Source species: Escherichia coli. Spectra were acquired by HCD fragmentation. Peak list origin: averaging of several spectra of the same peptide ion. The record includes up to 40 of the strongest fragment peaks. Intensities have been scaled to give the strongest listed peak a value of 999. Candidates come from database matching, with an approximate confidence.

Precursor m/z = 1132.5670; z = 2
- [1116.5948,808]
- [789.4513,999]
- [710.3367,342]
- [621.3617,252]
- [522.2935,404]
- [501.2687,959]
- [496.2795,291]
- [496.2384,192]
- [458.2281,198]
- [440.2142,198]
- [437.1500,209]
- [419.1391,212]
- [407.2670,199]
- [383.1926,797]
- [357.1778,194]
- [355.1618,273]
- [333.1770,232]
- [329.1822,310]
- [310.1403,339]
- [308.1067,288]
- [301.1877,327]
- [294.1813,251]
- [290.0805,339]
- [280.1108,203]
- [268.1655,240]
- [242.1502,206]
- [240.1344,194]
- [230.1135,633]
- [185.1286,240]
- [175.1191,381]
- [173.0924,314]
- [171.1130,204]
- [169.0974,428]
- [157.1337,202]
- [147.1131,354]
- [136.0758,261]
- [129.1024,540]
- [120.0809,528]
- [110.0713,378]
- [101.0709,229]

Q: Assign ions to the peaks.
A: 147.1131: y1, 294.1813: y2, 407.2670: y3, 522.2935: y4, 621.3617: y5, 789.4513: y7, 1116.5948: y10, 173.0924: b2, 230.1135: b3, 329.1822: b4, 458.2281: b5, 129.1024: y1-H2O, 440.2142: b5-H2O, 301.1877: a4, 268.1655: internal-PAV, 357.1778: internal-AGVE, 383.1926: internal-PAVD, 419.1391: internal-EC[+57.0215]F-H2O, 437.1500: internal-EC[+57.0215]F, 496.2384: internal-PTEPA, 496.2795: internal-PAVDL, 101.0709: immonium Q, 120.0809: immonium F

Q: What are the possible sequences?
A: TAGVEC[+57.0215]FVQGVPTEPAVDLFK [secure, 99%]

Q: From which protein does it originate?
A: N-acetylgalactosamine-specific phosphotransferase enzyme IIB component 2 (agaV, P42904), residues 135 to 155.

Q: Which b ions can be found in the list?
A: b2, b3, b4 and b5.

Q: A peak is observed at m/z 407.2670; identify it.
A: The signal at m/z 407.2670 corresponds to y3, namely the last 3 residues (LFK), charge 1+.

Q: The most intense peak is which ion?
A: The peak at m/z 789.4513 is assigned to y7, which represents the last 7 residues (PAVDLFK), charge 1+.